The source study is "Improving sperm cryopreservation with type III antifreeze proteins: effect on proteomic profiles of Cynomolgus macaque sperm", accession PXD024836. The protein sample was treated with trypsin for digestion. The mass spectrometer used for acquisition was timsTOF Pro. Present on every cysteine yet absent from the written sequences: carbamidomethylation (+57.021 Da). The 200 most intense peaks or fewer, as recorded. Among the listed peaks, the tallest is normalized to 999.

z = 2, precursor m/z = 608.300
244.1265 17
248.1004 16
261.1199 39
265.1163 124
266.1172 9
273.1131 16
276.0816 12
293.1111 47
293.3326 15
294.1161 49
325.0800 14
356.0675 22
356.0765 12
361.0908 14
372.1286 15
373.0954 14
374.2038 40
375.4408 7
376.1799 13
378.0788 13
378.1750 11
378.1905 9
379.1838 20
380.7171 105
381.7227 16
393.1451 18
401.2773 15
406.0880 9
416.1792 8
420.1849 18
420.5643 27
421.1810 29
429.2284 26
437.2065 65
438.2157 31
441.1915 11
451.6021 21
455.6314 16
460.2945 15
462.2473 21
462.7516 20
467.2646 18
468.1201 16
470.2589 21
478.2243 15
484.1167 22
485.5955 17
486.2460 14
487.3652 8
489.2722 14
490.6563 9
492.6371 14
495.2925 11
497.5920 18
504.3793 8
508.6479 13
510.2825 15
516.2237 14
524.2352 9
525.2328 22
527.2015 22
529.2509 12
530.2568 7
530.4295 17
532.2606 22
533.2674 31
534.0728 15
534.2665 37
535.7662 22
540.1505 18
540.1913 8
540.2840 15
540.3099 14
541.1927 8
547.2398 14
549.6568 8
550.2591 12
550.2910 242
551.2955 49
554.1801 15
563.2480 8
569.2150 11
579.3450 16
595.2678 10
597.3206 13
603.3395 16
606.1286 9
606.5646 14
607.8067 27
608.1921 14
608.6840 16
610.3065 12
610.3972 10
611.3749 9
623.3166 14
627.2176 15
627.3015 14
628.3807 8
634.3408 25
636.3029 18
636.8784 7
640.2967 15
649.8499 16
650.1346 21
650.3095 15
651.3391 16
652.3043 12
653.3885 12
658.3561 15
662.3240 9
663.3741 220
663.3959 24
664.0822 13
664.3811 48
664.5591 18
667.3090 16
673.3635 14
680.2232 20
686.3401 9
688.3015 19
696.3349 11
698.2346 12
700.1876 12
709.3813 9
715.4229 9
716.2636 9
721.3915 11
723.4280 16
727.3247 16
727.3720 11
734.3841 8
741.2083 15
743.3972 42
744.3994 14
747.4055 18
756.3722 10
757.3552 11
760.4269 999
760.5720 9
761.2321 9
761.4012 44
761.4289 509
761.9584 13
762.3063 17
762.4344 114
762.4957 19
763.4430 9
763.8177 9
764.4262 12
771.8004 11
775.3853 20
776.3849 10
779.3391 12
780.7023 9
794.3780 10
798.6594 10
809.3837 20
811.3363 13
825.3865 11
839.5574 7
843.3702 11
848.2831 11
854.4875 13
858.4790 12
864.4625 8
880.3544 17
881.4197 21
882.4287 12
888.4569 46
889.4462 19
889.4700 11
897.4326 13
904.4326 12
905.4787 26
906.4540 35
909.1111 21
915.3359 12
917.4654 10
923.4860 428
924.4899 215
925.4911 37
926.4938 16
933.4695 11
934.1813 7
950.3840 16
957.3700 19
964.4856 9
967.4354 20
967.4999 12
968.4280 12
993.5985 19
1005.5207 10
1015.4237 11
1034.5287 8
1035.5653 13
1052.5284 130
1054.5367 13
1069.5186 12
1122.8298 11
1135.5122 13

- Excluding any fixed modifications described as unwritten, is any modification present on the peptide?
  No, there is none to report.

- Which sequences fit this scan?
  YEYPLIFDR
Posterior probability: 0.99

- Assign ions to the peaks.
  437.2065  y3
550.2910  y4
663.3741  y5
760.4269  y6
380.7171  y6^2
923.4860  y7
462.2473  y7^2
1052.5284  y8
293.1111  b2
273.1131  y2-17
420.1849  y3-17
533.2674  y4-17
743.3972  y6-17
905.4787  y7-18
906.4540  y7-17
265.1163  a2
261.1199  internal YP
374.2038  internal YPL
376.1799  internal IFD
266.1172  a2+i
462.7516  y7^2+i
551.2955  y4+i
664.3811  y5+i
744.3994  y6-17+i
924.4899  y7+i
925.4911  y7+2i
926.4938  y7+3i